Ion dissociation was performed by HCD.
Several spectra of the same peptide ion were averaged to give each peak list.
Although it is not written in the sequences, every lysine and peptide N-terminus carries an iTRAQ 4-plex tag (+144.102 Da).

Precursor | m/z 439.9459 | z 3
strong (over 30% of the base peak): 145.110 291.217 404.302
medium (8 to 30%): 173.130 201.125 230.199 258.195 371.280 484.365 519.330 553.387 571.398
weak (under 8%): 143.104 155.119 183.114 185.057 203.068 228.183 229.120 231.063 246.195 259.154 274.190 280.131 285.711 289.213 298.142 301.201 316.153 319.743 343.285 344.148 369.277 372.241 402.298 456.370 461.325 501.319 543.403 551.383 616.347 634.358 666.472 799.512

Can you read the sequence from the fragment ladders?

For precursor m/z 439.9459 and charge 3+: neutral mass 1316.816 Da.

The y series goes from the C-terminus, and its starting value is water plus a proton (19.018):
y1 291.217: +272.199 = K(+144.10)
y2 404.302: +113.085 = L/I
y3 519.330: +115.028 = D
y4 634.358: +115.028 = D
Remaining mass between the last y ion and MH+: 683.47 = an unresolved gap

b-ion series, N-terminus onward, starting at 1.007 (a proton):
b1 258.195: +257.188 = L/I with the terminal +144.10
b2 371.280: +113.085 = L/I
b3 484.365: +113.085 = L/I
b4 571.398: +87.033 = S
b6 799.512: +228.114 = a gap that may be D + L/I, or E + V (this step gives no order)
Interval from the last b ion to the full peptide (MH+ less H2O): 500.30 = an unresolved gap

The complement of y 634.358 lies 113.07 from b 571.398: L/I

The matched peptide is ILLSLDDIK, calculated mass 1316.816 Da. These steps cannot tell L from I.

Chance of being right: 99%
Explained peaks: y1 291.217, y2 404.302, y3 519.330, y4 634.358, b1 258.195, b2 371.280, b3 484.365, b4 571.398, b6 799.512, y1-NH3 274.190, y3-H2O 501.319, y4-H2O 616.347, b4-H2O 553.387, b5-H2O 666.472, a1 230.199, a2 343.285, a3 456.370, a4 543.403, LS-CO internal 173.130, LS-H2O internal 183.114, LS internal 201.125, DD-CO internal 203.068, LD internal 229.120, DD internal 231.063, SLD-H2O internal 298.142, SLD internal 316.153, LDD internal 344.148, cleaved tag 145.110